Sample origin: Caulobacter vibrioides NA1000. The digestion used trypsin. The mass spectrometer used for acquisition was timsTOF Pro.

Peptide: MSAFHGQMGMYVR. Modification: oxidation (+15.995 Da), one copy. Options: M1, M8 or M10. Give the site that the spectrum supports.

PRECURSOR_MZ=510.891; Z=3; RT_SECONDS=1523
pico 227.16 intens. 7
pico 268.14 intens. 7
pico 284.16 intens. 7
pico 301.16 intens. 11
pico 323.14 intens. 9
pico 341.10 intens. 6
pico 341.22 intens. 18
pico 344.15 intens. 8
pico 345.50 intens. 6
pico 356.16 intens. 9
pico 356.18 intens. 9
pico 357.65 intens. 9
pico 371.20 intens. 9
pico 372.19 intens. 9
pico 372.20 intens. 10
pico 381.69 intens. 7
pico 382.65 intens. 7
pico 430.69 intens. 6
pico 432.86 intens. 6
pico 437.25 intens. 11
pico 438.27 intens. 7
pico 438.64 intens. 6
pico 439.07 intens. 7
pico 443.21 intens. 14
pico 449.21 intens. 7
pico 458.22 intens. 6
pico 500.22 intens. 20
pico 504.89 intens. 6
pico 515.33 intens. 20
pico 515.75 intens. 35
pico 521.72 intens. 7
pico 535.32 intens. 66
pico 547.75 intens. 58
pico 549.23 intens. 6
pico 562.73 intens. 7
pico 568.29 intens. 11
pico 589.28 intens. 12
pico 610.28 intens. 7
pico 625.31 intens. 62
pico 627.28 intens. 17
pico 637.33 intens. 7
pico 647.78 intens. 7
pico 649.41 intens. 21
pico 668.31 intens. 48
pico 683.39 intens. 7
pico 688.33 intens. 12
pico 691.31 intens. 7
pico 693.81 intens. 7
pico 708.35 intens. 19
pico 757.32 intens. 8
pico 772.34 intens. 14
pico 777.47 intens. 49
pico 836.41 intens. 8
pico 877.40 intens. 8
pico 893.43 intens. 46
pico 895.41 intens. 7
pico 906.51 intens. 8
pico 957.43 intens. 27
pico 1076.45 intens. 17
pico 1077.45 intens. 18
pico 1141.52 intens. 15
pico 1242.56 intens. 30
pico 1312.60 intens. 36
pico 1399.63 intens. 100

With the modification at M8, the peptide reads MSAFHGQM[+15.9949]GMYVR. Fits M8, not M10: y4 at 568.29 and y5 at 625.31. Modification at M8 explains y9^2 at 547.75, y11 at 1312.60 and y12 at 1399.63; modification at M1 does not.

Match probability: 0.99
Annotation: y3 +YVR at 437.25; y4 +M at 568.29; y5 +G at 625.31; y6 +M[+15.9949] at 772.34; y8 +GQ at 957.43; y9^2 +H at 547.75; y11 +AF at 1312.60; y12 +S at 1399.63; y6-CH4SO at 708.35; y7-CH4SO at 836.41; y8-CH4SO at 893.43; y9-NH3 at 1077.45; y9-CH4SO^2 at 515.75; y12-H2O^2 at 691.31; precursor-H2O^3 at 504.89; int HGQ at 323.14